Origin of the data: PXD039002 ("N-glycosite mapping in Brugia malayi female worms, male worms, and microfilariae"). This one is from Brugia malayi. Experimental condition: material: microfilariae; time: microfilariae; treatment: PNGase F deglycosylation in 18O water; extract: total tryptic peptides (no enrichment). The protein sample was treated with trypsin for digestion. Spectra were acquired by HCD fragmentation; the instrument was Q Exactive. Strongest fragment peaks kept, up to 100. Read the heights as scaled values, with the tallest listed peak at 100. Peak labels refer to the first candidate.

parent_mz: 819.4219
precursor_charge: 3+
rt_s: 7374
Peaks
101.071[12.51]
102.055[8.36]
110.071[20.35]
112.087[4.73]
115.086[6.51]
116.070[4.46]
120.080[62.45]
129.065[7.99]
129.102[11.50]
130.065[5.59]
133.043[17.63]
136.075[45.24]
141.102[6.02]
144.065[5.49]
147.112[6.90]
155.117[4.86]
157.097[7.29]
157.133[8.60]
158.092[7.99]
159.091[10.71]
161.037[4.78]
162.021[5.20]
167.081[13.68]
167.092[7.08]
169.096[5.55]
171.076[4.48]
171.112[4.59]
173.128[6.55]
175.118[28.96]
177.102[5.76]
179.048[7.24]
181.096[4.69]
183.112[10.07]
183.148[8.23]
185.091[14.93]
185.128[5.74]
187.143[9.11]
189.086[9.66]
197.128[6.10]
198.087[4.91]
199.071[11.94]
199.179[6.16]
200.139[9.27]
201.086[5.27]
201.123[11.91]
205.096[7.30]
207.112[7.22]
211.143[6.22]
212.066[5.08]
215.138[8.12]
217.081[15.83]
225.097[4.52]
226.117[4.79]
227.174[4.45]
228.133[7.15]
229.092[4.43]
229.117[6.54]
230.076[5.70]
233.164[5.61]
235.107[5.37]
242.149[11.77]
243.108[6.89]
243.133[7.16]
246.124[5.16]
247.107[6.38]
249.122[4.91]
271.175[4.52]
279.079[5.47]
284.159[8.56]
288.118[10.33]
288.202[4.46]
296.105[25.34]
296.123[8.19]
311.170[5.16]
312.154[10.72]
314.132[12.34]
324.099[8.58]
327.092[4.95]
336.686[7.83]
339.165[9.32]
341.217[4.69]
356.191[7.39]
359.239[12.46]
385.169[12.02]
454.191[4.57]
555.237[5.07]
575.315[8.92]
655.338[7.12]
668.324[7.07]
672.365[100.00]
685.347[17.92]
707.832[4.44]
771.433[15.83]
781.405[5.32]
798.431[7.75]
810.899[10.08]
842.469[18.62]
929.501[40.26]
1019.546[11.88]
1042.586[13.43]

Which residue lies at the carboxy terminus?
R = arginine.

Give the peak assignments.
y(6) at 672.37, y(9) at 929.50, y(1) at 175.12, y(8) at 842.47, b(6) at 685.35, immonium C(cam) at 133.04, b(2) at 217.08, y(7) at 771.43, y(10) at 1042.59, immonium Q at 101.07, y(3) at 359.24, int. PSE at 314.13, int. PSEA at 385.17, b(2)-H2O at 199.07, b(3)-H2O at 312.15, int. SEA at 288.12, a(2) at 189.09, y(5) at 575.32, int. VPS at 284.16, immonium E at 102.06, int. PSE-H2O at 296.12, y(1)-NH3 at 158.09, y(6)++ at 336.69, b(7) at 798.43, int. LQN at 356.19, y(6)-NH3 at 655.34, b(6)-NH3 at 668.32, b(7)-NH3 at 781.41, b(5)-NH3 at 555.24, immonium R-NH3 at 112.09, int. NLI at 341.22, y(2)-NH3 at 271.18, y(2) at 288.20

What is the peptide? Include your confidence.
DTLQNLILDNNC(cam)LSAVPSEALR
Est. probability: 0.99

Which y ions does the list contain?
y1, y2, y3, y5, y6, y7, y8, y9 and y10.

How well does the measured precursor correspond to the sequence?
Theory gives m/z 819.4198; the error is then +2.5 ppm.

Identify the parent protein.
BMA-SYM-1 (Bma-sym-1, A0A0K0J7D6), residues 182 to 203.